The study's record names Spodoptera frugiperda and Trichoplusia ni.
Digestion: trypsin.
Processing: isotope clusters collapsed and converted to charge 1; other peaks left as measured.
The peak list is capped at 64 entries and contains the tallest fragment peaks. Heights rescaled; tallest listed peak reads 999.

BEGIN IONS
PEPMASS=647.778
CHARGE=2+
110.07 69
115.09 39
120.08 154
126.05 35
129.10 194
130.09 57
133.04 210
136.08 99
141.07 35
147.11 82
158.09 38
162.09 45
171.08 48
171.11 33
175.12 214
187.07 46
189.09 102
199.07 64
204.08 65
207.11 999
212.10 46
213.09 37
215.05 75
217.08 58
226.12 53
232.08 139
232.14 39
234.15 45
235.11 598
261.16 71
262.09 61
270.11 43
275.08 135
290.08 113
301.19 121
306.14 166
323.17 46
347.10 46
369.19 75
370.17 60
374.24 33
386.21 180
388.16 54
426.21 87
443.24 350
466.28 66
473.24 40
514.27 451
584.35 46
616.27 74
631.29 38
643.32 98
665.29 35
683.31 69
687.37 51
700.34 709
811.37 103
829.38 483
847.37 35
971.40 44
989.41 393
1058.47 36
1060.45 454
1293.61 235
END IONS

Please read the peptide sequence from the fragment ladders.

From precursor m/z 647.778 and charge 2+, the neutral mass comes to 1293.541 Da.

y series, reading in from the C-terminus, initial value water plus a proton (19.018):
y1 175.12: +156.10 = R
y2 232.14: +57.02 = G
y4 386.21: +154.07 = maybe G + P; order not shown
y5 443.24: +57.03 = G
y6 514.27: +71.03 = A
y7 643.32: +129.05 = E
y8 700.34: +57.02 = G
y9 829.38: +129.04 = E
y10 989.41: +160.03 = C(+57.02)
y11 1060.45: +71.04 = A
The gap from the last y ion to the whole peptide (MH+) is 234.10, which corresponds to maybe A + Y, or F + S, or H + P; order not shown

b ladder, starting at 1.007 for a proton, read from the N-terminus:
b2 235.11: +234.10 = maybe A + Y, or F + S, or H + P; order not shown
b3 306.14: +71.03 = A

Putting the steps together: (234.10 Da)AC(+57.02)EGEAG(154.07 Da)GR. This is not a full sequence.

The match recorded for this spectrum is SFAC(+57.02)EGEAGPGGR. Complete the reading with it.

SF accounts for the 234.10 gap (calc. 234.100).
PG accounts for the 154.07 gap (calc. 154.074).
Calculated mass 1293.541 Da; observed 1293.541 Da.

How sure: 0.99
Matched peaks:
y1	175.12
y2	232.14
y4	386.21
y5	443.24
y6	514.27
y7	643.32
y8	700.34
y9	829.38
y10	989.41
y11	1060.45
b2	235.11
b3	306.14
y1-NH3	158.09
y4-NH3	369.19
y5-NH3	426.21
y8-NH3	683.31
y9-H2O	811.37
y10-H2O	971.40
a2	207.11
int. EG	187.07
int. AC(+57.02)-CO	204.08
int. GPG	212.10
int. AGP	226.12
int. AC(+57.02)	232.08
int. C(+57.02)E-CO	262.09
int. C(+57.02)E	290.08
int. C(+57.02)EG	347.10
imm. F	120.08
imm. C(cam)	133.04